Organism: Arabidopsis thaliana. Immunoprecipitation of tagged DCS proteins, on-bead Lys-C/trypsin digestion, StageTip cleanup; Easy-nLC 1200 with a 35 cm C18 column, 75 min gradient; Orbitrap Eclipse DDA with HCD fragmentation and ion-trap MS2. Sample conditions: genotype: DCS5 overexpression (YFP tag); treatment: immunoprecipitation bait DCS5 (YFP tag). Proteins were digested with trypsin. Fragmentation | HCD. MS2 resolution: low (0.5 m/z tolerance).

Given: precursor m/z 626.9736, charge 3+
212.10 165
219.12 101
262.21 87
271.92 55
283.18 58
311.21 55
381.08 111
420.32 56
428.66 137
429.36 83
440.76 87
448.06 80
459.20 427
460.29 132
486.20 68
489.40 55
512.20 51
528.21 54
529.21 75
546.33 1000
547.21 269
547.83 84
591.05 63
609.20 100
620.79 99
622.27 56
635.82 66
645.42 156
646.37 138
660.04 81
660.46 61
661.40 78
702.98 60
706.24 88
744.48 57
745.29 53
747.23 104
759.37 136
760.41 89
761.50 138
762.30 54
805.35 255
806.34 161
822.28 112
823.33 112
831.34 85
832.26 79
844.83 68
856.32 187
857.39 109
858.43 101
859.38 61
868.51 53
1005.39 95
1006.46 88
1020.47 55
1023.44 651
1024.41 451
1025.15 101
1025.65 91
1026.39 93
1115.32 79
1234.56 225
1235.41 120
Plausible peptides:
  AFVDRGDFDPNVSGGVAR (confidence 99%)
Monoisotopic mass: 1877.9020 Da
Precursor error: -1.6 ppm
Intensity explained: 54%
Bond coverage: 8 of 17
Specificity: one end was not made by the enzyme
Order not shown by the fragments: A1-F2, V3-D7, G14-R18
Peak identities: 219.12: b2 | 428.66: y9^2+ | 459.20: y5 | 460.29: y5 13C | 486.20: y10^2+ | 512.20: b9^2+ | 528.21: y6-H2O | 529.21: y6-NH3 | 546.33: y6 | 547.21: y6 13C | 645.42: y7 | 759.37: y8 | 761.50: b7 | 831.34: y16^2+ | 856.32: y9 | 857.39: y9 13C | 1023.44: b9 | 1024.41: b9 13C | 1234.56: b11 | 1235.41: b11 13C